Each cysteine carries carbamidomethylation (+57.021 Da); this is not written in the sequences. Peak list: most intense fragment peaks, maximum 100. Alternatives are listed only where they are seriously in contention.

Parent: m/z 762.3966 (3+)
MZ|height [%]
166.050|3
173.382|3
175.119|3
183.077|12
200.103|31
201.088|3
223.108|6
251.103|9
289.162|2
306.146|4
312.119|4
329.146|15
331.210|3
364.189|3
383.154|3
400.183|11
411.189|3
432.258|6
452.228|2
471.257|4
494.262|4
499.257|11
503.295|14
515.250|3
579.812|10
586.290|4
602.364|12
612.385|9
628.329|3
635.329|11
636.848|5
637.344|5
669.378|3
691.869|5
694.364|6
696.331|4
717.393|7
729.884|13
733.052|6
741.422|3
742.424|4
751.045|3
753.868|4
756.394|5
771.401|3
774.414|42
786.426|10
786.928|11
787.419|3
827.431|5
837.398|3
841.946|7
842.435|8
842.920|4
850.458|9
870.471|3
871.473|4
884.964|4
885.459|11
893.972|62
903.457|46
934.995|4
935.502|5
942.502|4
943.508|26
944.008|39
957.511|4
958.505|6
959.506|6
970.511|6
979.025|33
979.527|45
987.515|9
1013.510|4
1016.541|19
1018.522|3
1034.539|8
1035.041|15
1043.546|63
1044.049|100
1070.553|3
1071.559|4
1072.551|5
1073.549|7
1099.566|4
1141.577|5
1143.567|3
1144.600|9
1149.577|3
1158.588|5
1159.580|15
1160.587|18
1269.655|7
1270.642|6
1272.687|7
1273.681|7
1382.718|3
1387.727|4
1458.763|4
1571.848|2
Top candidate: AQEAVSQLADKQLEGDVATGVR
P(correct): 99%
Formula: C95H161N29O36 | Theoretical neutral mass: 2284.1659 Da | Error: +0.9 ppm | Bonds covered: 19 of 21 | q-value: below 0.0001 | Protein: Chaperonin GroEL (groL2, A0A0D8FWT3) | Position in protein: 420-441 | Measured neutral mass: 2284.168 Da
Peak assignments: y1 +R (175.119), y3 +GV (331.210), y4 +T (432.258), y5 +A (503.295), y6 +V (602.364), y7 +D (717.393), y8 +G (774.414), y9 +E (903.457), y9++ (452.228), y10 +L (1016.541), y11 +Q (1144.600), y12 +K (1272.687), y12++ (636.848), y13 +D (1387.727), y13++ (694.364), y14 +A (1458.763), y14++ (729.884), y15 +L (1571.848), y15++ (786.426), y16++ +Q (850.458), y17++ +S (893.972), y18++ +V (943.508), y19++ +A (979.025), y20++ +E (1043.546), b2 +AQ (200.103), b3 +E (329.146), b4 +A (400.183), b5 +V (499.257), b6 +S (586.290), b8 +QL (827.431), b11 +ADK (1141.577), b12 +Q (1269.655), b12++ (635.329), b13 +L (1382.718), b13++ (691.869), b14++ +E (756.394), y16-NH3++ (841.946), y17-H2O++ (884.964), y18-NH3++ (934.995), y19-NH3++ (970.511), y20-H2O++ (1034.539), y20-NH3++ (1035.041), b2-NH3 (183.077), b3-NH3 (312.119), b4-NH3 (383.154), b7-H2O (696.331), a5 (471.257), int. EA (201.088), y12++ iso1 (637.344), y15++ iso1 (786.928), y18-NH3++ iso1 (935.502), y18++ iso1 (944.008), y19++ iso1 (979.527), y20++ iso1 (1044.049), y12 iso1 (1273.681)

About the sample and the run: Organism(s): Ferrimicrobium acidiphilum DSM 19497. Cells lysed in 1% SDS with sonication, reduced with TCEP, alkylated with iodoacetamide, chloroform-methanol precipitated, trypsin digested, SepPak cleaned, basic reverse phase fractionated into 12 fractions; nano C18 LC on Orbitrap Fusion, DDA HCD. The enzyme used for digestion was trypsin. How were the spectra acquired? On Orbitrap Fusion, using HCD.